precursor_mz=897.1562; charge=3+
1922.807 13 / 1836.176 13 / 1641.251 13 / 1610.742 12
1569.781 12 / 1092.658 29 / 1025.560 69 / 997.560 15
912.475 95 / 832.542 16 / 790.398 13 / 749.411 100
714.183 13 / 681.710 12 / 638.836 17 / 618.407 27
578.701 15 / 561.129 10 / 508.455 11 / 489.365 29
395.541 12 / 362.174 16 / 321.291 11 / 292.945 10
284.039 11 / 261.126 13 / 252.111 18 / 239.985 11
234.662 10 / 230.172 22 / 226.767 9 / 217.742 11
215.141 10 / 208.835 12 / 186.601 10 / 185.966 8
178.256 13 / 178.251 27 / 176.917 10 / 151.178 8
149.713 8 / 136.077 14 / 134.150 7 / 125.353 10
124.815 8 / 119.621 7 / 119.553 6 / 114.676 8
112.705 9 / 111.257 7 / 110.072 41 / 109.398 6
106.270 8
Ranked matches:
1. (+229.16)-LYQDYIHNSSFPYTLELK(+229.16), 90%
Modifications: a TMT 6/10/11-plex tag on the N-terminus and a TMT 6/10/11-plex tag on K18; Formula: C121[13C]8H191N25[15N]2O35; Backbone bonds with an ion: 8 of 17; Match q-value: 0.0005; Source protein: ATPase (Dhaf_4450, B8FVQ3); Protein's organism: Desulfitobacterium hafniense; Measured neutral mass: 2688.447 Da; Order taken from the database: L1-D4, H7-N8, S9-F11, P12-Y13, T14-L15, L17-K18
Matched peaks: 110.072 is imm H; 136.077 is imm Y; 215.141 is internal TL; 230.172 is cleaved tag; 252.111 is internal HN; 261.126 is internal PY; 362.174 is internal PYT; 489.365 is y2; 618.407 is y3; 638.836 is b8^2+; 749.411 is b4; 790.398 is b11-H2O^2+; 832.542 is y5; 912.475 is b5; 997.560 is a6; 1025.560 is b6; 1092.658 is y7

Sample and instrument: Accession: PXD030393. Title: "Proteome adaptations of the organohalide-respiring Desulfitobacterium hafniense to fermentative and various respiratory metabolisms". Taxonomy: Desulfitobacterium hafniense DCB-2. The enzyme used for digestion was trypsin. Fragmentation by HCD; spectra measured on Orbitrap Fusion Lumos.